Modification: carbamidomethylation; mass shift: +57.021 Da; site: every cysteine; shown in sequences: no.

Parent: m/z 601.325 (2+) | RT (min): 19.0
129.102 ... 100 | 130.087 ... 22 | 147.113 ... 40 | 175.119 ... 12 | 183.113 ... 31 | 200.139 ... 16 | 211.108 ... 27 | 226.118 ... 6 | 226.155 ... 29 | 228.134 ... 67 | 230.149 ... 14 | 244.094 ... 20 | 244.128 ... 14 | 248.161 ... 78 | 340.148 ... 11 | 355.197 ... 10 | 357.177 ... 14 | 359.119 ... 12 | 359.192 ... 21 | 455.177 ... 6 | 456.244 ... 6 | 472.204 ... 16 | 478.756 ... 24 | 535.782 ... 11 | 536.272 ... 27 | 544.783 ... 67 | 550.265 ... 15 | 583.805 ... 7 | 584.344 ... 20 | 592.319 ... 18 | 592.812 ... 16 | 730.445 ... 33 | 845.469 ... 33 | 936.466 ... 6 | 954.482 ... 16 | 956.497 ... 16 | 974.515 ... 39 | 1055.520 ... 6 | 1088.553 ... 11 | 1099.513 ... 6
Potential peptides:
1) LNEDKPKETK 99%
Chemical formula: C51H88N14O19; Bonds covered: 6 of 9; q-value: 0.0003; Species: Homo sapiens; Measured neutral mass: 1200.635 Da; Order taken from the database: K5-E8
Annotation:
129.102 ... 100 <y1-H2O> | 130.087 ... 22 <y1-NH3> | 147.113 ... 40 <y1> | 175.119 ... 12 <unknown> | 183.113 ... 31 <unknown> | 200.139 ... 16 <a2> | 211.108 ... 27 <b2-NH3> | 226.118 ... 6 <unknown> | 226.155 ... 29 <internal KP> | 228.134 ... 67 <b2> | 230.149 ... 14 <y2-H2O> | 244.094 ... 20 <internal NE> | 244.128 ... 14 <internal DK> | 248.161 ... 78 <y2> | 340.148 ... 11 <b3-NH3> | 355.197 ... 10 <internal PKE> | 357.177 ... 14 <b3> | 359.119 ... 12 <internal NED> | 359.192 ... 21 <y3-H2O> | 455.177 ... 6 <b4-NH3> | 456.244 ... 6 <internal PKET> | 472.204 ... 16 <b4> | 478.756 ... 24 <y8-H2O++> | 535.782 ... 11 <y9-H2O++> | 536.272 ... 27 <y9-NH3++> | 544.783 ... 67 <y9++> | 550.265 ... 15 <unknown> | 583.805 ... 7 <unknown> | 584.344 ... 20 <y5-H2O> | 592.319 ... 18 <p-H2O++> | 592.812 ... 16 <p-NH3++> | 730.445 ... 33 <y6> | 845.469 ... 33 <y7> | 936.466 ... 6 <unknown> | 954.482 ... 16 <b8> | 956.497 ... 16 <y8-H2O> | 974.515 ... 39 <y8> | 1055.520 ... 6 <unknown> | 1088.553 ... 11 <y9> | 1099.513 ... 6 <unknown>

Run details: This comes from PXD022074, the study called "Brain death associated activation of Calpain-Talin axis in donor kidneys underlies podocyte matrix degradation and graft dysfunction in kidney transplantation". Sample from Homo sapiens. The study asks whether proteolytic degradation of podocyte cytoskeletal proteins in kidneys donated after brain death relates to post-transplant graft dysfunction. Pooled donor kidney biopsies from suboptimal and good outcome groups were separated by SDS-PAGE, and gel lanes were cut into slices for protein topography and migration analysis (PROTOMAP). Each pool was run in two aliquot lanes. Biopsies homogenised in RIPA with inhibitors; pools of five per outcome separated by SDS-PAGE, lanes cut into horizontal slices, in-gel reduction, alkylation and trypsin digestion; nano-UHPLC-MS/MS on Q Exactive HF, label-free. Experimental condition: run type: fraction series; material: kidney cortex biopsy, pooled; fraction: gel slice 18. The sample was digested using trypsin. For these measurements the instrument was Q Exactive HF.